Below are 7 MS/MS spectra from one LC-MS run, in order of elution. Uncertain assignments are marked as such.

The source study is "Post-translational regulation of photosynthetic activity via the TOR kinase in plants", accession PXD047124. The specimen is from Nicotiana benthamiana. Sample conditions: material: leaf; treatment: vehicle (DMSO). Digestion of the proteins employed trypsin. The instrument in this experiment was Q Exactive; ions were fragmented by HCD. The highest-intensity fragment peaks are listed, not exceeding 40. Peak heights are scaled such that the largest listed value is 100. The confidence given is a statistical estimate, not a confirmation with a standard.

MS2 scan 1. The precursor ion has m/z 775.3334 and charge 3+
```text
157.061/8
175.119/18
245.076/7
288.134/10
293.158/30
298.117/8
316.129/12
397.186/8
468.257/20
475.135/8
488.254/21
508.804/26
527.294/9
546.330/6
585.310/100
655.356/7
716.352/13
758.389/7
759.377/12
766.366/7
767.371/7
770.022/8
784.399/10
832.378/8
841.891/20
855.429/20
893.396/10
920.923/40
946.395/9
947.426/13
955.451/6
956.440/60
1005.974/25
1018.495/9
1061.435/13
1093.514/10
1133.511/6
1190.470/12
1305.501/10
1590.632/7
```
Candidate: KQQAAQEAYDEDDDMPGGAQR picked at isotope +1 0.99
Calculated monoisotopic mass: 2321.9819 Da
Cleavages seen: 12 of 20
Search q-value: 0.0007
Measured neutral mass: 2322.978 Da (M+1 peak)
Assigned peaks: 175.119: y1; 245.076: internal DE; 293.158: y6++; 488.254: y5; 527.294: b5; 585.310: y6; 655.356: b6; 716.352: y7; 767.371: b7-NH3; 784.399: b7; 855.429: b8; 946.395: y9; 1018.495: b9; 1061.435: y10; 1133.511: b10; 1190.470: y11; 1305.501: y12; 1590.632: b14-NH3

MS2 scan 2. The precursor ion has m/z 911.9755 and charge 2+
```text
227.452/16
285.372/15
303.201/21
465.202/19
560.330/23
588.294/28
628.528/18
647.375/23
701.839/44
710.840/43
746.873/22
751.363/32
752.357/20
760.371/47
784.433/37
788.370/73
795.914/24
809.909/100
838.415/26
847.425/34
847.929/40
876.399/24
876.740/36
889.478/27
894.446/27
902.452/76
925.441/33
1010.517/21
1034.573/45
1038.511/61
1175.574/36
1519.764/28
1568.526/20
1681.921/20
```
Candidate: ALRMSGGDHIHSGTVVGK picked at isotope +1 0.99
Calculated monoisotopic mass: 1820.9316 Da
Cleavages seen: 9 of 17
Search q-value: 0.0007
Measured neutral mass: 1821.936 Da (M+1 peak)
Assigned peaks: 303.201: y3; 560.330: y6; 588.294: b11++; 647.375: y7; 701.839: b14-H2O++; 710.840: b14++; 751.363: b15-H2O++; 760.371: b15++; 784.433: y8; 788.370: b8; 809.909: b16++; 838.415: b17++; 902.452: precursor-H2O++; 925.441: b9; 1010.517: a10; 1034.573: y10; 1038.511: b10; 1175.574: b11; 1519.764: b15

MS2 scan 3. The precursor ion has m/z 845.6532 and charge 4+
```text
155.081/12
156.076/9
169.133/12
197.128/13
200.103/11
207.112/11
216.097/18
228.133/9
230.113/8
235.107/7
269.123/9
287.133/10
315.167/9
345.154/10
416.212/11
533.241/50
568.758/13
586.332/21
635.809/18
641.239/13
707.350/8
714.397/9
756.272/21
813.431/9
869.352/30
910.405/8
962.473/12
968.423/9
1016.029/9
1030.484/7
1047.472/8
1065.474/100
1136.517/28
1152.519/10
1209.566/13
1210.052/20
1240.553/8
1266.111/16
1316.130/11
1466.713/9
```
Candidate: GAASFTSQVIIMNHPGQIGNGYAPVLDC(+57.02)HTSH 0.90
Calculated monoisotopic mass: 3378.5874 Da
Cleavages seen: 12 of 31
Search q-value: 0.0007
Measured neutral mass: 3378.584 Da
Assigned peaks: 155.081: internal PG; 156.076: y1; 169.133: internal PV-CO; 197.128: internal PV; 200.103: b3; 207.112: internal SF-CO; 216.097: internal SQ; 228.133: internal QV; 230.113: internal AAS; 235.107: internal SF; 269.123: b4-H2O; 287.133: b4; 315.167: internal SQV; 416.212: internal TSQV; 533.241: y9++; 568.758: y10++; 641.239: y5; 756.272: y6; 869.352: y7; 968.423: y8; 1030.484: y19++; 1047.472: y9-H2O; 1065.474: y9; 1136.517: y10; 1209.566: y22++; 1266.111: y23++

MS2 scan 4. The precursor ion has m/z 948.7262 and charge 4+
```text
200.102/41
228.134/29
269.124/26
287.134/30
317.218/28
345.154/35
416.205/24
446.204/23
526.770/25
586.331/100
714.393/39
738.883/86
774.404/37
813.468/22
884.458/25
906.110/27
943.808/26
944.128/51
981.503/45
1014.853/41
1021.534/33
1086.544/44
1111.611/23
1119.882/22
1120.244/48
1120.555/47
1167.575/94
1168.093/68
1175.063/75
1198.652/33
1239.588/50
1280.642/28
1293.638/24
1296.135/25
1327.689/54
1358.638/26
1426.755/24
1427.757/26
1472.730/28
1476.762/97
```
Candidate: GAASFTSQVIIMNHPGQIGN(+0.98)GYAPVLDC(+57.02)HTSHIAVK 0.60; or GAASFTSQVIIMNHPGQIGNGYAPVLDC(+57.02)HTSHIAVK picked at isotope +1 0.25; or anything else 0.15
The 1 Da shift has two readings: isotope or deamidation.
Measured neutral mass: 3790.876 Da
Assigned peaks under the best match: 200.102: b3; 228.134: internal QV; 269.124: b4-H2O; 287.134: b4; 317.218: y3; 526.770: y9++; 738.883: y13++; 774.404: y14++; 884.458: y16++; 944.128: y26+++; 1014.853: y28+++; 1086.544: y30+++; 1120.244: y31+++; 1167.575: y10; 1168.093: y22++; 1280.642: y11; 1293.638: y24++; 1476.762: y13

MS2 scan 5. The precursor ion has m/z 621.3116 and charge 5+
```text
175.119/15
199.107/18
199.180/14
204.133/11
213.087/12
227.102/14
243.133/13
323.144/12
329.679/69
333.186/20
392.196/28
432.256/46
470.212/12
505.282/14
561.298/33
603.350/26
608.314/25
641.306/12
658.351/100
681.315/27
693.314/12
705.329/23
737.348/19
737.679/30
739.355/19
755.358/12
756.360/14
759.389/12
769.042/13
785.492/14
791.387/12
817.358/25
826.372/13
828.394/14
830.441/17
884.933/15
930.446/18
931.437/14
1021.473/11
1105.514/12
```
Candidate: ANHFFAELPDKDLHQYDVSITPEVASR picked at isotope +3 0.90
Calculated monoisotopic mass: 3098.5098 Da
Cleavages seen: 11 of 26
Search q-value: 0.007
Measured neutral mass: 3101.522 Da (M+3 peak)
Assigned peaks: 175.119: y1; 199.107: internal TP; 213.087: internal PD; 227.102: internal PE; 243.133: internal EL; 323.144: b3; 329.679: y6++; 333.186: y3; 432.256: y4; 470.212: b4; 561.298: y5; 658.351: y6; 681.315: b17+++; 759.389: y7; 817.358: b7; 930.446: b8; 1021.473: b17++; 1105.514: b19-H2O++

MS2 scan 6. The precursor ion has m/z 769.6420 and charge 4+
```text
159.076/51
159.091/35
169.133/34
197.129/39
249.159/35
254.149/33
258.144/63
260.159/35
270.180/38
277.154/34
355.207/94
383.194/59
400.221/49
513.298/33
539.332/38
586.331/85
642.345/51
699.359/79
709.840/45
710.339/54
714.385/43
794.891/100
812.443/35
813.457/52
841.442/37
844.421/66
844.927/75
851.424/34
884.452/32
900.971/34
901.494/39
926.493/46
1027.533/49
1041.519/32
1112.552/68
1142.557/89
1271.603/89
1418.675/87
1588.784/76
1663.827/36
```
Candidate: SAVAALQEAAEAYLVGLFEDTNLC(+57.02)AIHAK 0.99
Calculated monoisotopic mass: 3074.5383 Da
Cleavages seen: 19 of 28
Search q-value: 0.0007
Measured neutral mass: 3074.539 Da
Assigned peaks: 159.076: b2; 249.159: internal YL-CO; 258.144: b3; 270.180: internal LVG; 277.154: internal YL; 355.207: y3; 400.221: b5; 513.298: b6; 539.332: y5; 699.359: y6; 709.840: y12++; 710.339: y12++ 13C; 794.891: y14++; 812.443: y7; 841.442: b9; 844.421: y15++; 844.927: y15++ 13C; 900.971: y16++; 926.493: y8; 1027.533: y9; 1041.519: b11; 1112.552: b12; 1142.557: y10; 1271.603: y11; 1418.675: y12; 1588.784: y14

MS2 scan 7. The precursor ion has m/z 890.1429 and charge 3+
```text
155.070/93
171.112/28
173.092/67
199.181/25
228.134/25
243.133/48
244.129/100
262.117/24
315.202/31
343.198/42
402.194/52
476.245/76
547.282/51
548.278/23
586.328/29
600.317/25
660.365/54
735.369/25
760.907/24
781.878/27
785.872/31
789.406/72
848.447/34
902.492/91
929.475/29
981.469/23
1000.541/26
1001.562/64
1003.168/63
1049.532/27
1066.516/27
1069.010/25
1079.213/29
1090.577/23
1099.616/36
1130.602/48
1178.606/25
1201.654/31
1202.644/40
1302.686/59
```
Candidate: TAAVYSAAILEYLTAEVLELAGNASK 0.99
Calculated monoisotopic mass: 2667.4007 Da
Cleavages seen: 14 of 25
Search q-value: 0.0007
Measured neutral mass: 2667.407 Da
Assigned peaks: 171.112: internal AV; 173.092: b2; 243.133: internal LE; 244.129: b3; 315.202: a4; 343.198: b4; 402.194: y4-NH3; 476.245: y5; 547.282: y6; 660.365: y7; 735.369: b8; 789.406: y8; 848.447: b9; 902.492: y9; 1001.562: y10; 1090.577: b11; 1130.602: y11; 1302.686: y13